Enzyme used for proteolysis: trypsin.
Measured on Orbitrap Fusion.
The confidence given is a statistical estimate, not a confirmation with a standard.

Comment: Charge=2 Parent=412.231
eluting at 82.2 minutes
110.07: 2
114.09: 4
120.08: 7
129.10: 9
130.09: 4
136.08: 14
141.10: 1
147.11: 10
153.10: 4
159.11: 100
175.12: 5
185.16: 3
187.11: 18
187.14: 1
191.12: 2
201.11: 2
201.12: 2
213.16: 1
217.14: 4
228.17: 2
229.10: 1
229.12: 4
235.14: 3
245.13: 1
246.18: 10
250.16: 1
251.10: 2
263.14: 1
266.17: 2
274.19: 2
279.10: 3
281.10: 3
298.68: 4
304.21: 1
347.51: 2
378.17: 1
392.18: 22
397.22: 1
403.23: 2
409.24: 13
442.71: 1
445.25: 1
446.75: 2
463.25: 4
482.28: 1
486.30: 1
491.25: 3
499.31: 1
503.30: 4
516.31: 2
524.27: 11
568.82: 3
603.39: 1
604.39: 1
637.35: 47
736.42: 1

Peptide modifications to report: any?
Negative.

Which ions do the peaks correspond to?
ion	m/z
y1-H2O	129.10
y1-NH3	130.09
Imm-Y	136.08
y1	147.11
a2	159.11
int VL-CO	185.16
b2	187.11
int LD-CO	201.12
int VL	213.16
y2-H2O	228.17
int LD	229.12
int YV-CO	235.14
y2	246.18
int DY-CO	251.10
int YV	263.14
int DY	279.10
int DYV	378.17
int LDY	392.18
precursor-H2O²⁺	403.23
y3	409.24
int VLDY	491.25
y4	524.27
y5	637.35

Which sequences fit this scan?
SVLDYVK (0.99)

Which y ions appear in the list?
y1, y2, y3, y4 and y5.

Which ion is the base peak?
m/z 159.11 represents a2, namely the first 2 residues (SV), charge 1+, minus CO.

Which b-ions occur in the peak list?
b2.

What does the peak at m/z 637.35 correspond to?
The peak at m/z 637.35 belongs to y5, i.e. the last 5 residues (LDYVK), charge 1+.